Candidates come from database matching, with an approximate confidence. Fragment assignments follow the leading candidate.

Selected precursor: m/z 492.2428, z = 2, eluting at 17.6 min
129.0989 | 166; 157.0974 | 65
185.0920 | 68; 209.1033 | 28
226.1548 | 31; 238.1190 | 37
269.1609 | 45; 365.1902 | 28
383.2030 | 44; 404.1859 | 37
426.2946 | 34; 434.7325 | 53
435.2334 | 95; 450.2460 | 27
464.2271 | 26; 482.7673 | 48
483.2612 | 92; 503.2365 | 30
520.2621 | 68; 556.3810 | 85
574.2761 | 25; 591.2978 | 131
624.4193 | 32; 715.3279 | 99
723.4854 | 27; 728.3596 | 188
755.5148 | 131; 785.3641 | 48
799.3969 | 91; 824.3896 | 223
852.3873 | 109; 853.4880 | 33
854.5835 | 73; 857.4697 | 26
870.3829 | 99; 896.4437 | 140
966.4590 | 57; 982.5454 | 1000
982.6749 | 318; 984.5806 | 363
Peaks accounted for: 157.0974 -> a2, 185.0920 -> b2, 238.1190 -> b3-H2O, 269.1609 -> y2, 365.1902 -> y3-H2O, 383.2030 -> y3, 464.2271 -> b5, 503.2365 -> y4-NH3, 520.2621 -> y4, 574.2761 -> y5-NH3, 591.2978 -> y5, 715.3279 -> b7, 728.3596 -> y6, 799.3969 -> y7, 824.3896 -> a8, 852.3873 -> b8, 896.4437 -> y8
First choice: SPAHAHNHL 0.99
Chemical formula: C42H62N16O12
Calculated mass: 982.4733 Da
Explained intensity: 33%
Bonds covered: 8 of 8
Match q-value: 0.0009
From protein: Zinc finger SWIM domain-containing protein 8 (ZSWIM8, A7E2V4)
Position in protein: 1744-1752
Species: Homo sapiens
Order not fixed by the main ion series: none

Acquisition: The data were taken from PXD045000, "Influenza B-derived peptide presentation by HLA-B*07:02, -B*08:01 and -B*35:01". Species of origin: Homo sapiens. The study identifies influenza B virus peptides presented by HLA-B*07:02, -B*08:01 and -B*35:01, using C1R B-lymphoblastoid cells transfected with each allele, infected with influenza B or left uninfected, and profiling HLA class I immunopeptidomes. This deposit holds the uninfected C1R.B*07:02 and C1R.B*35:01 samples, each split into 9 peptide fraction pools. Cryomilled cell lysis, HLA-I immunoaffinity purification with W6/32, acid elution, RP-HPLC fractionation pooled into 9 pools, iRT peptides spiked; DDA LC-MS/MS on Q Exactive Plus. Sample details: strain: C1R.B*07:02; material: B-lymphoblastoid cells; genotype: transfected with HLA-B*07:02; treatment: uninfected; extract: HLA class I peptides immunopurified with W6/32 antibody; fraction: pool 6. Measurement was carried out with no protease digestion.